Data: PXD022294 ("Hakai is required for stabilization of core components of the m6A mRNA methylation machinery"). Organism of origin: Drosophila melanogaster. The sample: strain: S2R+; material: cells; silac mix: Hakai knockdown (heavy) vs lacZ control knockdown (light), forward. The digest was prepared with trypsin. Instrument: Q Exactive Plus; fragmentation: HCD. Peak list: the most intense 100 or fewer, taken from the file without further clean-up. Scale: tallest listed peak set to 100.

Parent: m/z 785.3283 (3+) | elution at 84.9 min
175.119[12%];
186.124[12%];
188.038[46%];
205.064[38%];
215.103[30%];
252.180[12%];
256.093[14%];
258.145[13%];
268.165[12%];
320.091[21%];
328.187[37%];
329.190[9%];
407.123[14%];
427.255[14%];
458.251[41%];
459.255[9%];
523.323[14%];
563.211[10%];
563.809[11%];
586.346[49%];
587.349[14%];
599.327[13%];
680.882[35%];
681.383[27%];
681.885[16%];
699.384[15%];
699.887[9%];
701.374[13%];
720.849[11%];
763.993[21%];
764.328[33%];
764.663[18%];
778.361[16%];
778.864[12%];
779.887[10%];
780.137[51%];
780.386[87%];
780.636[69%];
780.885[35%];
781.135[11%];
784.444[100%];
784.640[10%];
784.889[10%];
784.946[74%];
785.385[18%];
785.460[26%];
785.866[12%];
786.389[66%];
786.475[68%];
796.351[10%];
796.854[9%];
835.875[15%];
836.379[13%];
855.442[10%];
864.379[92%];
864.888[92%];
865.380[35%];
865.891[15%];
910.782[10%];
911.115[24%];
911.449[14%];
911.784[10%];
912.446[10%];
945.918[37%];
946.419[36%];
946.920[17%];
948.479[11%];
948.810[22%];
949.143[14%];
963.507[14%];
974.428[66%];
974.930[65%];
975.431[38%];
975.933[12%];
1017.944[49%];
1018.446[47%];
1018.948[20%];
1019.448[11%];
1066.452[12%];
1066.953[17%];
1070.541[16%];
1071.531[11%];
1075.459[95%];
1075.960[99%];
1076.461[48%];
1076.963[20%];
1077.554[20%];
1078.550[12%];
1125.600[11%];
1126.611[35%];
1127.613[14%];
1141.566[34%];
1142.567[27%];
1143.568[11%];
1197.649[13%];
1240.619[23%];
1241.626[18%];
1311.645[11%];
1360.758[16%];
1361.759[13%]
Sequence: GM(ox)DSGYGDDEAYNVYDKPWR
How sure: near certain, 99%
Alternative assignments: none
PTMs: oxidation on M2
Calculated monoisotopic mass: 2352.9593 Da
Mass error: +1.6 ppm
Backbone bonds with an ion: 16 of 19
From protein: Puff-specific protein Bx42 (Bx42, P39736)
Location: 428-447
Protein's organism: Drosophila melanogaster
Measured neutral mass: 2352.963 Da
Residues whose order the peaks leave open: G1-M2, V14-Y15, P18-W19
Explained peaks:
175.12 → y1
458.25 → y3
586.35 → y4
701.37 → y5
963.51 → y7
1077.55 → y8
1240.62 → y9
1311.65 → y10
720.85 → y11(2+)
778.36 → y12(2+)
835.88 → y13(2+)
864.38 → y14(2+)
945.92 → y15(2+)
974.43 → y16(2+)
1017.94 → y17(2+)
1075.46 → y18(2+)
205.06 → b2
320.09 → b3
407.12 → b4
1066.45 → y18-H2O(2+)
256.09 → b3-CH4SO
563.21 → b6-CH4SO
763.99 → precursor-CH4SO(3+)
459.26 → y3 13C
587.35 → y4 13C
764.33 → precursor-CH4SO(3+) 13C
764.66 → precursor-CH4SO(3+) 13C2
778.86 → y12(2+) 13C
836.38 → y13(2+) 13C
864.89 → y14(2+) 13C
946.42 → y15(2+) 13C
946.92 → y15(2+) 13C2
974.93 → y16(2+) 13C
975.43 → y16(2+) 13C2
975.93 → y16(2+) 13C3
1018.45 → y17(2+) 13C
1018.95 → y17(2+) 13C2
1019.45 → y17(2+) 13C3
1066.95 → y18-H2O(2+) 13C
1075.96 → y18(2+) 13C
1076.46 → y18(2+) 13C2
1076.96 → y18(2+) 13C3
1078.55 → y8 13C
1241.63 → y9 13C